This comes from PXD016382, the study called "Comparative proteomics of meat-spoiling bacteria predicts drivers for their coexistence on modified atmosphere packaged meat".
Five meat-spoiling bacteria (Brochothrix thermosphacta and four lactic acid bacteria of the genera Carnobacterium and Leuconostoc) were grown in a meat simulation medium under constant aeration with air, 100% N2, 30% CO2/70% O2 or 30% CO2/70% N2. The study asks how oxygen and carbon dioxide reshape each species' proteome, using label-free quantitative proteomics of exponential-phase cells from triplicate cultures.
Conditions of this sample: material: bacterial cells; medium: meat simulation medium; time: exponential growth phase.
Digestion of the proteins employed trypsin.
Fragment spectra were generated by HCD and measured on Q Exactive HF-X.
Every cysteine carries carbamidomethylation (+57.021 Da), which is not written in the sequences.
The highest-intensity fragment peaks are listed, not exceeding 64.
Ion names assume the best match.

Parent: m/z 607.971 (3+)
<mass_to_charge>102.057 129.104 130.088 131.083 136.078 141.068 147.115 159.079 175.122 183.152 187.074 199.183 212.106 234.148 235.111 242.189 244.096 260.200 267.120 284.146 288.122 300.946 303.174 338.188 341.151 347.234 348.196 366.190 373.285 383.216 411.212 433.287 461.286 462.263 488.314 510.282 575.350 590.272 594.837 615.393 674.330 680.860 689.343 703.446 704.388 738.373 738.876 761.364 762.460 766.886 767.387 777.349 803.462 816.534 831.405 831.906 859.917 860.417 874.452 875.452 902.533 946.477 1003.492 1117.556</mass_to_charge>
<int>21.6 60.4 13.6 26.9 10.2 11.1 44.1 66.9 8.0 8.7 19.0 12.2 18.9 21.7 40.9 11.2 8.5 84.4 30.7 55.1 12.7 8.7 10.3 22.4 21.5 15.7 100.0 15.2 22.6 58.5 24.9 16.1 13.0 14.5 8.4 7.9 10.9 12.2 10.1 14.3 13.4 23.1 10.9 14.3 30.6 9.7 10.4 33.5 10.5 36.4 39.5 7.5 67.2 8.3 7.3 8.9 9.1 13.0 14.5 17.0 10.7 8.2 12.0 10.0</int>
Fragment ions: 175.122 (y1), 338.188 (y2), 590.272 (y4), 689.343 (y5), 875.452 (y7), 946.477 (y8), 777.349 (b7), 102.057 (E immonium), 136.078 (Y immonium)
Peptide: KVSAEDM(+15.99)VASVVHDYR - 0.90
Modified residues: oxidation on M7; Theoretical neutral mass: 1820.8727 Da; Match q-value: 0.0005
Another precursor seems to contribute: TGEGDGDDEQIKIDLSK, 3+, precursor 607.30. Ions: 147.115 (y1), 159.079 (b2), 234.148 (y2), 288.122 (b3), 347.234 (y3), 462.263 (y4), 703.446 (y6)